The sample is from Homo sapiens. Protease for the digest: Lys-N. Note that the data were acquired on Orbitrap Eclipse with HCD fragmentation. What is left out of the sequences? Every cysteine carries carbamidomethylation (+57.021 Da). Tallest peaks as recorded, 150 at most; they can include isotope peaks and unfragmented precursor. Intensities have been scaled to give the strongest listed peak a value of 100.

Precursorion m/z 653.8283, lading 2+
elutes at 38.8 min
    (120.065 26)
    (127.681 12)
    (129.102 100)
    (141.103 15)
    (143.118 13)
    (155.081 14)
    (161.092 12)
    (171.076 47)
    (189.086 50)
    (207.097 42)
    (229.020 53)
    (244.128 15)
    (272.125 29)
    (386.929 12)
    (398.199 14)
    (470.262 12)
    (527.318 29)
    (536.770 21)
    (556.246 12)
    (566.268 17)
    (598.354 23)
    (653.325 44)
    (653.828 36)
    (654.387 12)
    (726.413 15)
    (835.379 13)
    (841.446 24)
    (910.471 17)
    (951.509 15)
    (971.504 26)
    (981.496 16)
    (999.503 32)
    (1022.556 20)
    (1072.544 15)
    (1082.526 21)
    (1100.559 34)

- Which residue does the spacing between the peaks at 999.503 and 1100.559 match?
  The step is 101.056; threonine (T) has residue mass 101.048 and matches it.

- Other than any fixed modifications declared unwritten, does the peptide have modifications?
  No, none.

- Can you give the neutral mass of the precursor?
  It is 1305.642 Da, since (m/z − 1.00728) × 2 gives that value.

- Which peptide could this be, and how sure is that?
  KDLGLAQDSATST
Confidence: 0.99
Other contenders: none found

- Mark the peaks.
  120.065 → y1
207.097 → y2
244.128 → b2
527.318 → b5
598.354 → b6
726.413 → b7
841.446 → b8
999.503 → b10
1100.559 → b11
189.086 → y2-18
981.496 → b10-18
653.828 → parent^2

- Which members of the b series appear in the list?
  b2, b5, b6, b7, b8, b10 and b11.

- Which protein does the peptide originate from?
  3-hydroxyisobutyrate dehydrogenase, mitochondrial (HIBADH, P31937), residues 284 to 296.